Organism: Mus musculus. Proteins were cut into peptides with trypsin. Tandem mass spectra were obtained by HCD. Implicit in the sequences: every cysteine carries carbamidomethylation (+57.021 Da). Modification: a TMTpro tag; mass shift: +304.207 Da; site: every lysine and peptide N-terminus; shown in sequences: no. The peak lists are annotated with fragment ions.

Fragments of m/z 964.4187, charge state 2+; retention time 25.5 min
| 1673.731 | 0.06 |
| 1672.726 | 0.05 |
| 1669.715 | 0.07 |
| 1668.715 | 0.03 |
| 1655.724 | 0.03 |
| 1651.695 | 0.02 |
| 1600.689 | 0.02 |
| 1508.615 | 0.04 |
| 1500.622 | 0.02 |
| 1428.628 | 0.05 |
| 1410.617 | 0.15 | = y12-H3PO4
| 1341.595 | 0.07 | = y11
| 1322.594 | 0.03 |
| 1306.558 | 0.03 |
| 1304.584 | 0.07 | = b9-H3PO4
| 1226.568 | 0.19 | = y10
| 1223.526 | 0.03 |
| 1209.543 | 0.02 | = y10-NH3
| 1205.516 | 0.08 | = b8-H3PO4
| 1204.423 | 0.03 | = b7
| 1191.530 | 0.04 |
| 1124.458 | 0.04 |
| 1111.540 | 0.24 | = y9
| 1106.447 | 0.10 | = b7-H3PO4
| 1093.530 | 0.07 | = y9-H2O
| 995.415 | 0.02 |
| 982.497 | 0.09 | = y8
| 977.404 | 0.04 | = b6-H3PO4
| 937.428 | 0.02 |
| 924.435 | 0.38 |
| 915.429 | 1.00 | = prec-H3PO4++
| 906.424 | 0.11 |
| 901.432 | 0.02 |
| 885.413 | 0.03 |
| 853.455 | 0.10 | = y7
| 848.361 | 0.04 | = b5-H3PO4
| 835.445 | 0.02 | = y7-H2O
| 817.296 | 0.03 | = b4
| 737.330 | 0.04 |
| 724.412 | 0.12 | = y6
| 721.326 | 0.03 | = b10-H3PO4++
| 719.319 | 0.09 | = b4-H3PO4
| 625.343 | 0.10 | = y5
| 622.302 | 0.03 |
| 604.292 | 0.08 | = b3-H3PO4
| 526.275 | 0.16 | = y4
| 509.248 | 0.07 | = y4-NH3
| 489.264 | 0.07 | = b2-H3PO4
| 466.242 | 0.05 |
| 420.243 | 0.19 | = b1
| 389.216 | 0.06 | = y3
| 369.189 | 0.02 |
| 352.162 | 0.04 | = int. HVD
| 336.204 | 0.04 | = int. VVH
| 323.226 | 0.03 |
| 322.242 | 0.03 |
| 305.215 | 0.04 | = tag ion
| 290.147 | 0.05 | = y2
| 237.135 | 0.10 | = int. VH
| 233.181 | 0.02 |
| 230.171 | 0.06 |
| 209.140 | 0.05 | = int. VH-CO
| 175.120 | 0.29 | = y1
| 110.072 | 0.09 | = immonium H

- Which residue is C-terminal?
  Arginine, symbol R.

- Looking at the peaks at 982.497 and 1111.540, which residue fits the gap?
  It works out to 129.043, which fits glutamate (E) (residue mass 129.043).

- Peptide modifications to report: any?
  Yes, the following: phosphorylation on S2.

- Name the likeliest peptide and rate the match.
  * DS[Phospho]DDEEEVVHVDR (confident, 99%)

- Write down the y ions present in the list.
  y1, y2, y3, y4, y5, y6, y7, y8, y9, y10 and y11.

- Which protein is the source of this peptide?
  Syntaxin-1B (Stx1b, P61264), residues 13 to 25.

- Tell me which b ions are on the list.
  b1, b4 and b7.